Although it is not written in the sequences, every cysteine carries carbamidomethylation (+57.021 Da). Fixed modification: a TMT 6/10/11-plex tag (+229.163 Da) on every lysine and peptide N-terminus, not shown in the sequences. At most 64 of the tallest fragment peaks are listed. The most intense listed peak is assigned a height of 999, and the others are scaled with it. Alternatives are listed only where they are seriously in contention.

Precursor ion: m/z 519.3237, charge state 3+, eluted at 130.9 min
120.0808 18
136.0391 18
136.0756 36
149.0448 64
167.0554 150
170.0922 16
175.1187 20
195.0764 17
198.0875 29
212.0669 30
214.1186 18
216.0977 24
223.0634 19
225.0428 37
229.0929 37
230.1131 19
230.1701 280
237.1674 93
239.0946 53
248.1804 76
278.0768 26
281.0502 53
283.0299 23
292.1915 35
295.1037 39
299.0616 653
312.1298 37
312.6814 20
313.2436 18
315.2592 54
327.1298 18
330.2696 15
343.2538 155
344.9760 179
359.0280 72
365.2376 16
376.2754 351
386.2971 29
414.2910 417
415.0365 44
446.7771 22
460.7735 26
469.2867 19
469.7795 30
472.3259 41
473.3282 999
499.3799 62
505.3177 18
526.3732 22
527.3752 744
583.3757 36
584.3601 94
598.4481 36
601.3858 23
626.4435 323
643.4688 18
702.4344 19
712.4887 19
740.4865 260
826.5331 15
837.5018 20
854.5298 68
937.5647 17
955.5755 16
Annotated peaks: 376.2754 (y1), 473.3282 (y2), 237.1674 (y2^2), 601.3858 (y3), 702.4344 (y4), 343.2538 (b1), 414.2910 (b2), 527.3752 (b3), 626.4435 (b4), 740.4865 (b5), 854.5298 (b6), 955.5755 (b7), 583.3757 (y3-H2O), 584.3601 (y3-NH3), 837.5018 (b6-NH3), 937.5647 (b7-H2O), 315.2592 (a1), 386.2971 (a2), 499.3799 (a3), 598.4481 (a4), 712.4887 (a5), 826.5331 (a6), 198.0875 (int NT-H2O), 214.1186 (int VN), 216.0977 (int NT), 229.0929 (int NN), 230.1131 (int TQ), 230.1701 (intact tag)
Sequence: LALVNNTQPK - 0.99
PTMs: only the fixed ones; Share of listed intensity explained: 68%; Protein's organism: Homo sapiens; Measured neutral mass: 1554.949 Da; Stretches of unproven order: none

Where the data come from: Material from Homo sapiens was analysed. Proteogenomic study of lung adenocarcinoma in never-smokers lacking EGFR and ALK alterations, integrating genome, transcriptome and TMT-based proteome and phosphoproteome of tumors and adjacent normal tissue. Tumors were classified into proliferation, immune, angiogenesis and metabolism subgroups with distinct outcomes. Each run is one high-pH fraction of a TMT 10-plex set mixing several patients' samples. The sample: material: lung tissue; clinical group: never-smoker lung adenocarcinoma without EGFR or ALK alteration; extract: tryptic peptides, high-pH reversed-phase fraction, global proteome; fraction: 24. Proteins were digested with trypsin. Which instrument and fragmentation? Q Exactive and HCD.